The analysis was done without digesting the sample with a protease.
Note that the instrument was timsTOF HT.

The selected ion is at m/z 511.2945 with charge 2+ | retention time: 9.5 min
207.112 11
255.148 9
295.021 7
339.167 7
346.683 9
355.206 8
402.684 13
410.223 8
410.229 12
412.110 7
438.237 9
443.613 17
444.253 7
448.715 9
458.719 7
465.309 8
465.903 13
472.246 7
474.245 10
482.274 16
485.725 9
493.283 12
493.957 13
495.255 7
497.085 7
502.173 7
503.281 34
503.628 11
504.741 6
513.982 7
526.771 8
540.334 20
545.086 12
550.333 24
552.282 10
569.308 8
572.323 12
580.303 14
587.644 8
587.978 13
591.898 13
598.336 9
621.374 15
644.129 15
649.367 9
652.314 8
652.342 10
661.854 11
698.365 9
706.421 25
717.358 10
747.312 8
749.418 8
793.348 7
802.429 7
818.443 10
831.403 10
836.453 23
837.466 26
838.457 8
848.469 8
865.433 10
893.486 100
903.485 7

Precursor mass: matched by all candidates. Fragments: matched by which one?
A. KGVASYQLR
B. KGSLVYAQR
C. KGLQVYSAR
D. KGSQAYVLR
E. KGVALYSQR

Option D. Series b and y, matched ions: 2 for A, 3 for B, 2 for C, 6 for D and 2 for E.

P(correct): 99%
Assigned peaks: y(4) 550.333, y(5) 621.374, y(6) 749.418, y(7) 836.453, y(8) 893.486, b(5) 472.246, y(7)-H2O 818.443, y(7)-NH3++ 410.223, y(8)-H2O++ 438.237, b(3)-H2O 255.148, b(7)-NH3 717.358, a(5) 444.253